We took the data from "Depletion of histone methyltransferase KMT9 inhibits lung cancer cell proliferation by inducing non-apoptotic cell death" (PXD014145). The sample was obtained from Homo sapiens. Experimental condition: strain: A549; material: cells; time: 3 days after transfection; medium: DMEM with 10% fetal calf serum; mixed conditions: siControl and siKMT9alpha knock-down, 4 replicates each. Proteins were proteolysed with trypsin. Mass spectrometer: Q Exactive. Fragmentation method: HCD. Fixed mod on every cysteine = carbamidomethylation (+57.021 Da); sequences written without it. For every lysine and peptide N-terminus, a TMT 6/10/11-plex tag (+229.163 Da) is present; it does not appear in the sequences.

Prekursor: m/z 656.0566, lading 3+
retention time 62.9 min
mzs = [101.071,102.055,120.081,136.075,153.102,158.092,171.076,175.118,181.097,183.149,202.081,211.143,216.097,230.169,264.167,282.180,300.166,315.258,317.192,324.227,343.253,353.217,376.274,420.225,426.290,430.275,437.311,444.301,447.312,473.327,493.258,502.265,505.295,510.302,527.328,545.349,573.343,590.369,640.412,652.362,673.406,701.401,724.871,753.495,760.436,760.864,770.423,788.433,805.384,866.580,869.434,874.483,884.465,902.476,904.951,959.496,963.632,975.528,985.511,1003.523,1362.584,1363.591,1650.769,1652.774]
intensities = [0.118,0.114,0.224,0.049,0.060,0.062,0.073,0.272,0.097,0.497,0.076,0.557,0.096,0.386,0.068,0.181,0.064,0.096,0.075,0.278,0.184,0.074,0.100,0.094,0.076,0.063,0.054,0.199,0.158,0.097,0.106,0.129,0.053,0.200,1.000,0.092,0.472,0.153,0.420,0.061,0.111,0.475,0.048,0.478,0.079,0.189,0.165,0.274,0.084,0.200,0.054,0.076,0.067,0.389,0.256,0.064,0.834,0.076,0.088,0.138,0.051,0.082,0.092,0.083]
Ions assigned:
y(1) +R	175.118
y(3) +AA	317.192
y(4) +L	430.275
y(5) +P	527.328
y(5) 2+	264.167
y(6) +L	640.412
y(7) +L	753.495
y(8) +L	866.580
y(9) +P	963.632
b(1) +L	343.253
b(2) +T	444.301
b(3) +E	573.343
b(4) +Q	701.401
b(5) +S	788.433
b(6) +N	902.476
b(7) +T	1003.523
y(1)-NH3	158.092
y(3)-NH3	300.166
y(5)-NH3	510.302
b(2)-H2O	426.290
b(5)-H2O	770.423
b(6)-H2O	884.465
b(7)-H2O	985.511
a(1)	315.258
a(3)	545.349
a(4)	673.406
a(5)	760.436
a(6)	874.483
a(7)	975.528
int. PL-CO	183.149
int. SN	202.081
int. PL	211.143
int. QS	216.097
int. PLA	282.180
int. PLL	324.227
int. PLAA	353.217
int. PLLL	437.311
imm(Q)	101.071
imm(E)	102.055
tag ion	230.169
Proposed peptide: LTEQSNTPLLLPLAAR
Confidence: 99%
Monoisotopic mass: 1965.1462 Da; Bond coverage: 14 of 15; From protein: Isoform ZAKbeta of Mitogen-activated protein kinase kinase kinase 20 (MAP3K20, Q9NYL2-2); Precursor neutral mass: 1965.148 Da; Stretches of unproven order: none